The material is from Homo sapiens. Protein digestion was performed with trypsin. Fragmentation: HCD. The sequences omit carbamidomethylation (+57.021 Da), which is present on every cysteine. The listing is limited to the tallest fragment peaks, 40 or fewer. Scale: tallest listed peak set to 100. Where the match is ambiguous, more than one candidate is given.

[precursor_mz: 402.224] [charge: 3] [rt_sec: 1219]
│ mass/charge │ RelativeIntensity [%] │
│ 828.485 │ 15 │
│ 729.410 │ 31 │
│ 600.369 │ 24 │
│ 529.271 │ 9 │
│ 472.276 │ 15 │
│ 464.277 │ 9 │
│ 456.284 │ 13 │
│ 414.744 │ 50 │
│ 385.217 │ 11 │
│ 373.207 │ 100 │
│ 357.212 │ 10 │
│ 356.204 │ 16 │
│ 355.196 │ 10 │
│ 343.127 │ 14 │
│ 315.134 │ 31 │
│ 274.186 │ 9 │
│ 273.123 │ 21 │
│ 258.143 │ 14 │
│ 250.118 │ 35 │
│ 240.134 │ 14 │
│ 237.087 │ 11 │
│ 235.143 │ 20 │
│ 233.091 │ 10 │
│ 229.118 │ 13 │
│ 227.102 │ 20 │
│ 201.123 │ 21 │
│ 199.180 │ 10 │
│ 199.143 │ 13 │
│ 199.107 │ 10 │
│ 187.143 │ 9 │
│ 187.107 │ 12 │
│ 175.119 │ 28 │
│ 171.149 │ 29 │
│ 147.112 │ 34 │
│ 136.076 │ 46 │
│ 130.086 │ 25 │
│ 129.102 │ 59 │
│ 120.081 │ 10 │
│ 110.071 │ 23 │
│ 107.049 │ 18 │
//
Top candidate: NYVVEKVPEK
Estimated confidence: very strong
Lower-ranked matches: nothing close
Theoretical neutral mass: 1203.6499 Da; Source protein: L-amino-acid oxidase (IL4I1, Q96RQ9); Residues: 156-165; Species: Homo sapiens; Order not fixed by the main ion series: N1-Y2, P8-E9
Peak labels:
y3: 373.207
y1-H2O: 129.102
y7(2+): 414.744
imm. Y: 136.076
a2: 250.118
y1: 147.112
y6: 729.410
internal VV-CO: 171.149
y1-NH3: 130.086
y5: 600.369
internal VE-CO: 201.123
internal PE: 227.102
y6-H2O(2+): 356.204
y7: 828.485
y4: 472.276
y2-H2O: 258.143
internal VV: 199.143
internal VE: 229.118
internal VVEK: 456.284
y3(2+): 187.107
y3-H2O: 355.196
internal VEK: 357.212
internal PE-CO: 199.107
y8(2+): 464.277